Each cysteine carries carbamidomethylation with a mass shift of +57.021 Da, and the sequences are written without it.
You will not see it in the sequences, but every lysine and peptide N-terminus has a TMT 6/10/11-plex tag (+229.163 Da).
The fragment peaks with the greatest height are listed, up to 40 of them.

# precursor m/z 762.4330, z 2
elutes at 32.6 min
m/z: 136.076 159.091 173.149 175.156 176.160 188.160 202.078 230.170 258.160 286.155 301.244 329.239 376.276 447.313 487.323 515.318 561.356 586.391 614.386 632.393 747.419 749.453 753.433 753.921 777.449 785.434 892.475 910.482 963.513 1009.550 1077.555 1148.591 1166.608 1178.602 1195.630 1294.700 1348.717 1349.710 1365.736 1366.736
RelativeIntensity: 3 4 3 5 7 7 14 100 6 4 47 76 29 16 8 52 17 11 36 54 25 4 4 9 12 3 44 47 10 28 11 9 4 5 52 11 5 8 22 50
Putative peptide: VWVYDANAK, probability 99%
Formula: C66[13C]8H112N14[15N]2O18
Precursor mass error: -2.3 ppm
Explained intensity: 84%
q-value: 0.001
Protein match: 3-hydroxybutyryl-CoA dehydrogenase (EU348_20055, A0A411DSK1)
Position in protein: 27-35
Residues the ladder does not order: none
Assigned peaks: [(136.076, "Y immonium"), (159.091, "W immonium"), (230.170, "intact tag"), (258.160, "int(WV-CO)"), (286.155, "int(WV)"), (301.244, "a1"), (329.239, "b1"), (376.276, "y1"), (447.313, "y2"), (487.323, "a2"), (515.318, "b2"), (561.356, "y3"), (586.391, "a3"), (614.386, "b3"), (632.393, "y4"), (747.419, "y5"), (749.453, "a4"), (753.433, "prec-H2O 2+"), (753.921, "prec-NH3 2+"), (777.449, "b4"), (892.475, "b5"), (910.482, "y6"), (963.513, "b6"), (1009.550, "y7"), (1077.555, "b7"), (1148.591, "b8"), (1178.602, "y8-NH3"), (1195.630, "y8")]

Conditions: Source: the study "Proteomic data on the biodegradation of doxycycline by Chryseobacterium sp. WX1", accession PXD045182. Sample species: Chryseobacterium sp. P567. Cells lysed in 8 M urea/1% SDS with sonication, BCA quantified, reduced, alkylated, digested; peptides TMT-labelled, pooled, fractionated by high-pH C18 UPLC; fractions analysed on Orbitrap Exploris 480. Recorded for this sample: strain: WX1; material: cells; time: 24 h; medium: doxycycline degradation medium. The proteins had been digested by trypsin. Fragmentation was carried out by HCD, with Orbitrap Exploris 480 as the instrument.